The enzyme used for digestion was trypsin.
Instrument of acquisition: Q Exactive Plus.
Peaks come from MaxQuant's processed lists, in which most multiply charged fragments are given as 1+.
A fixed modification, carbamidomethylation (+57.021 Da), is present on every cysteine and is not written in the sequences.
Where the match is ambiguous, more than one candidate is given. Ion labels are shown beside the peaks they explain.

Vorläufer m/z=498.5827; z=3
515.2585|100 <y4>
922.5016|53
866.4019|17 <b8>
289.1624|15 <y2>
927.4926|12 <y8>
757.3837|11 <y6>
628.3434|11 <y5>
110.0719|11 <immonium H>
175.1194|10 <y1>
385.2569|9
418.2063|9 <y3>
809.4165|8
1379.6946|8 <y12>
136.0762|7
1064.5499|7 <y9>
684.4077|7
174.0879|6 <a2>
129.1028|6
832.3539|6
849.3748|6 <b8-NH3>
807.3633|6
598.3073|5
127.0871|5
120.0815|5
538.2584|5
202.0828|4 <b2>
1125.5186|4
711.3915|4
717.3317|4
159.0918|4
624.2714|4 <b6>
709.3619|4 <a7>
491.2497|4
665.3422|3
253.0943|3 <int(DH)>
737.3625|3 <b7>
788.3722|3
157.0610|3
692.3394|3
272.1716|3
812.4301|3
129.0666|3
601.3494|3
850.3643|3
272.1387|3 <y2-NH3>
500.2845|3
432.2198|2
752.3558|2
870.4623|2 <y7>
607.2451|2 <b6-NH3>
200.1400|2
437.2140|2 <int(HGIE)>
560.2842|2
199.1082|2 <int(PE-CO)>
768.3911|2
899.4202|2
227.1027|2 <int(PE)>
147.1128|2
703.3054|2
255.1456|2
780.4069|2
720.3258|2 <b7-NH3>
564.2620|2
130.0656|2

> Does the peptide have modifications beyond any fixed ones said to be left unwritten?
No, none.

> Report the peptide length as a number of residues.
Residues: 13.

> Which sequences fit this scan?
NSLDHGIELPENR
ID confidence: 99%

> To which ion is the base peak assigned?
m/z 515.2585 is identified as y4, representing the last 4 residues (PENR), charge 1+.